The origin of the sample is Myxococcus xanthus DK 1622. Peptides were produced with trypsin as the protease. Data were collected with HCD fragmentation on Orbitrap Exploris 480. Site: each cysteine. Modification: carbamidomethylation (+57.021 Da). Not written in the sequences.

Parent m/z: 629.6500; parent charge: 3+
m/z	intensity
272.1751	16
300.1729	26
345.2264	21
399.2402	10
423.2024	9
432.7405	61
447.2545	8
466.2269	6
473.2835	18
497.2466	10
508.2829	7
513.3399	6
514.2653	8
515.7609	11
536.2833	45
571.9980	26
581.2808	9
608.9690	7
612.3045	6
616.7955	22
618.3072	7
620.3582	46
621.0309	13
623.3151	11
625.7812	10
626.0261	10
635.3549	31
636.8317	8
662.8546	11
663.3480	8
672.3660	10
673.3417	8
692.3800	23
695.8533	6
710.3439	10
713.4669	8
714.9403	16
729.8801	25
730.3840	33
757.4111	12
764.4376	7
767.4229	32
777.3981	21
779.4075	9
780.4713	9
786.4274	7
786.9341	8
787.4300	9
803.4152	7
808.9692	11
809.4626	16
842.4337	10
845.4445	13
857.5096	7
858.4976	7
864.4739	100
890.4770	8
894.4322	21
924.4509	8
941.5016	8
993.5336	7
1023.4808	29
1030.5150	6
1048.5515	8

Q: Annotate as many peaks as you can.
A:
y3 +GLR	345.2264
y4 +Q	473.2835
y5 +F	620.3582
y6 +F	767.4229
y7 +P	864.4739
y7++	432.7405
y8 +E	993.5336
b4	423.2024
b5 +L	536.2833
b6 +V	635.3549
b7 +G	692.3800
b8 +S	779.4075
b9 +D	894.4322
b10 +E	1023.4808

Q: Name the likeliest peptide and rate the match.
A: VHDALVGSDEPFFQGLR
Probability: 0.99
Not ruled out: none found

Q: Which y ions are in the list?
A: y3, y4, y5, y6, y7 and y8.

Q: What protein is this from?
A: Adenylate and guanylate cyclase catalytic domain protein (MXAN_1273, Q1DCU3), residues 489 to 505.